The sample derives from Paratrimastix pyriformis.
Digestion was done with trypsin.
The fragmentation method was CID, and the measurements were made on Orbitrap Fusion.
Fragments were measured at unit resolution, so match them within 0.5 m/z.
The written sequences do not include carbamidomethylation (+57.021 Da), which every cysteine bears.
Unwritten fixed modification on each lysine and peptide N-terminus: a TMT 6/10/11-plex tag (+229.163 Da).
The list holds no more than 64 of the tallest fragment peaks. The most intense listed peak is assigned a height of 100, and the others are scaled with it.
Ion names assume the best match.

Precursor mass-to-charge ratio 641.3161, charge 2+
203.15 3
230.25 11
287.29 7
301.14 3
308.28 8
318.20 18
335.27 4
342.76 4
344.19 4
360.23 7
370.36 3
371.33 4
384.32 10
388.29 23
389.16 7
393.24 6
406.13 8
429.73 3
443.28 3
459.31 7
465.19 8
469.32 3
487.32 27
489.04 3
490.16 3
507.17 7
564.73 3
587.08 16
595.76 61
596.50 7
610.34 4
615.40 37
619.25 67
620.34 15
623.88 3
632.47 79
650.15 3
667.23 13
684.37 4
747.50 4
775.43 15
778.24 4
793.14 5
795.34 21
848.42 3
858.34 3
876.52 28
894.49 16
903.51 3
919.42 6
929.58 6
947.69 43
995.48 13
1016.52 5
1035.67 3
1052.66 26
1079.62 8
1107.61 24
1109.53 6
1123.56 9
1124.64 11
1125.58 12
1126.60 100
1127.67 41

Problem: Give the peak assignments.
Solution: 632.47 p-18^2 | 947.69 b7 | 615.40 b4 | 876.52 b6 | 487.32 b3 | 1107.61 b8 | 388.29 b2 | 795.34 y6 | 318.20 y2-17 | 894.49 y7 | 775.43 b5 | 667.23 y5 | 995.48 y8 | 406.13 y3 | 1079.62 a8 | 360.23 a2 | 287.29 b1 | 459.31 a3 | 929.58 b7-18 | 747.50 a5 | 778.24 y6-17 | 335.27 y2 | 490.16 y4-17 | 370.36 b2-18 | 469.32 b3-18

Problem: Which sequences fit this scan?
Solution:
* GTVQCTACR - 99%

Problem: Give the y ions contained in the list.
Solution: y2, y3, y5, y6, y7 and y8.